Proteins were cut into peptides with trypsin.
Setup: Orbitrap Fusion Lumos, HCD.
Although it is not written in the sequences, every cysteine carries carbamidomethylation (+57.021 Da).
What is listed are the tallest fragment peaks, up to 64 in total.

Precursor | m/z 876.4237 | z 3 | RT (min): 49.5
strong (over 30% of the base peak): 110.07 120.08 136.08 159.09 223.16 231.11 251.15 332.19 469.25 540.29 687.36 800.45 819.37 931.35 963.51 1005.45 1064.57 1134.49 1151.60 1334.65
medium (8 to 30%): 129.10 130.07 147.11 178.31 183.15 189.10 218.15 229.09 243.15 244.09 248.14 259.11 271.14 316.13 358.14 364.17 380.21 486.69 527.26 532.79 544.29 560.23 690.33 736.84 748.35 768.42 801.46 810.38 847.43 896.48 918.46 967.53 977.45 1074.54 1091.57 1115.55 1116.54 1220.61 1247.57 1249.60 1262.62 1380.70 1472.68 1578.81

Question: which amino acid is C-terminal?
Residue: lysine (K).

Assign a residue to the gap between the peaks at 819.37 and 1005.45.
The residue mass of tryptophan (W) is 186.08, which matches the gap of 186.08.

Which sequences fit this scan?
HLFEYEWELTQSPAGAHQWVAK, probability 90%

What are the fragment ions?
immonium H 110.07
immonium F 120.08
y1-18 129.10
immonium Y 136.08
y1 147.11
immonium W 159.09
y2 218.15
a2 223.16
b2 251.15
internal EW 316.13
b3-18 380.21
b4 527.26
y10^2 532.79
b5 690.33
y6 768.42
b6 819.37
y8 896.48
a7 977.45
b7 1005.45
y10 1064.57
b8 1134.49
y11 1151.60
b9 1247.57
y13 1380.70